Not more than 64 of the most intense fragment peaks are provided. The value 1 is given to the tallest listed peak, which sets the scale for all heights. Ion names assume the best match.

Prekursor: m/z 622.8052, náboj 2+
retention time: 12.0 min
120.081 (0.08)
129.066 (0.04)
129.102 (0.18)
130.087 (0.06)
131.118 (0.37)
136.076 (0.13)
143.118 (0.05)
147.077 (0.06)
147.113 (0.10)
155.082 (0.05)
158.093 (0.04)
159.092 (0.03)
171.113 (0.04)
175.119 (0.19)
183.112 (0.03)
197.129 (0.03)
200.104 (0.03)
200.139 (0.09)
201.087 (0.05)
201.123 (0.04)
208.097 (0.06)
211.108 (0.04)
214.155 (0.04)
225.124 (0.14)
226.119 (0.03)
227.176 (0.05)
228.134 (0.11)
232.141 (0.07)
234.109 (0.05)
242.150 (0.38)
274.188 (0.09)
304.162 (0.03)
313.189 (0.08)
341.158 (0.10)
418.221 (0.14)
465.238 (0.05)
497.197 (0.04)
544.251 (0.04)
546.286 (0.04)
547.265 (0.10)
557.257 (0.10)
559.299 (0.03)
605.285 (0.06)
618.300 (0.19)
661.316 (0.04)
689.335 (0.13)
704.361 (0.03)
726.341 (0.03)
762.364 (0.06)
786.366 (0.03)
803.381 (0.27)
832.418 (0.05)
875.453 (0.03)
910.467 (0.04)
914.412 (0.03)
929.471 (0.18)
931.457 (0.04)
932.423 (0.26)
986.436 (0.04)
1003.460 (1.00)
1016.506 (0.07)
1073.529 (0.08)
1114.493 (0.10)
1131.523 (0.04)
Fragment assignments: 175.119: y1 +R, 232.141: y2 +G, 418.221: y3 +W, 547.265: y4 +E, 618.300: y5 +A, 689.335: y6 +A, 803.381: y7 +N, 932.423: y8 +E, 1003.460: y9 +A, 1131.523: y10 +Q, 242.150: b2 +LQ, 313.189: b3 +A, 158.093: y1-NH3, 914.412: y8-H2O, 986.436: y9-NH3, 1114.493: y10-NH3, 557.257: y10-H2O(2+), 225.124: b2-NH3, 214.155: a2, 200.104: internal-QA, 201.087: internal-AE, 159.092: imm(W)
Best hit: LQAENAAEWGR
How sure: near certain, 99%
Modifications: none | Error: +1.0 ppm | Share of listed intensity explained: 55% | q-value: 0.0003 | Order taken from the database: none

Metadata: Sample details: strain: H9c2. Peptides were generated by digestion with trypsin. Precursors were fragmented using HCD.